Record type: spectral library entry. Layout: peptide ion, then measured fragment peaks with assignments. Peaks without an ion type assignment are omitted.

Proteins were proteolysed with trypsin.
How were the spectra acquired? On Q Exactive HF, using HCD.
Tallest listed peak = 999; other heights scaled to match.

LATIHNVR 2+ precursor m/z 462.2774
pk 739.420 521 y_6 / pk 638.372 264 y_5 / pk 525.289 783 y_4
pk 405.733 293 y_7²⁺ / pk 388.230 323 y_3 / pk 370.214 391 y_6²⁺
pk 286.176 325 b_3 / pk 263.148 386 y_4²⁺ / pk 185.129 456 b_2
pk 175.119 897 y_1 / pk 157.134 536 a_2 / pk 110.072 999 immonium H
Estimated confidence: high, 99%

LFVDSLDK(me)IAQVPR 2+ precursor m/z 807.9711
pk 1255.704 175 y_11 / pk 940.559 193 y_8 / pk 825.531 243 y_7
pk 751.424 260 y_13²⁺ / pk 683.420 182 y_6 / pk 677.889 356 y_12²⁺
pk 628.355 177 y_11²⁺ / pk 570.841 781 y_10²⁺ / pk 570.337 272 y_5
pk 413.269 172 y_7²⁺ / pk 272.172 350 y_2 / pk 261.160 715 b_2
pk 255.146 237 y_2-NH3 / pk 233.165 692 a_2 / pk 201.124 318 internal-SL
pk 197.129 139 internal-VP / pk 175.120 754 y_1 / pk 173.129 231 internal-SL-CO
pk 120.081 999 immonium F / pk 101.072 216 immonium Q
Estimated confidence: fairly high, 90%

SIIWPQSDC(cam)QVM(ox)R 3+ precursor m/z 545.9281
pk 911.371 121 y_7 / pk 847.372 179 y_7-CH4SO / pk 709.312 89 y_5
pk 645.313 134 y_5-CH4SO / pk 568.745 127 y_9²⁺ / pk 549.282 79 y_4
pk 536.746 103 y_9-CH4SO²⁺ / pk 500.287 85 b_4 / pk 485.284 80 y_4-CH4SO
pk 428.178 124 internal-PQSD / pk 421.223 118 y_3 / pk 357.225 105 y_3-CH4SO
pk 322.155 105 y_2 / pk 314.208 196 b_3 / pk 300.171 109 internal-IW
pk 272.177 80 internal-IW-CO / pk 226.119 297 internal-PQ / pk 201.124 516 b_2
pk 198.124 84 internal-PQ-CO / pk 175.119 424 y_1 / pk 173.129 999 a_2
pk 159.092 337 immonium W / pk 101.072 115 immonium Q
Estimated confidence: high, 99%

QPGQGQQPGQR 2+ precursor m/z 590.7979
pk 955.471 208 y_9 / pk 898.447 24 y_8 / pk 770.391 329 y_7
pk 753.363 50 y_7-NH3 / pk 713.370 54 y_6 / pk 706.326 47 b_7-H2O
pk 585.311 150 y_5 / pk 581.789 999 parent-H2O²⁺ / pk 579.252 31 b_6-NH3
pk 578.268 24 b_6-H2O / pk 568.283 52 y_5-NH3 / pk 526.765 51 y_10²⁺
pk 468.220 43 b_5 / pk 457.252 641 y_4 / pk 451.194 118 b_5-NH3
pk 440.226 80 y_4-NH3 / pk 394.172 73 b_4-NH3 / pk 360.199 61 y_3
pk 314.146 23 internal-QGQ / pk 283.140 191 b_3 / pk 243.109 37 internal-GQG
pk 209.092 156 b_2-NH3 / pk 208.108 252 b_2-H2O / pk 186.087 208 internal-GQ
pk 175.119 137 y_1 / pk 101.071 37 a_1
Estimated confidence: high, 99%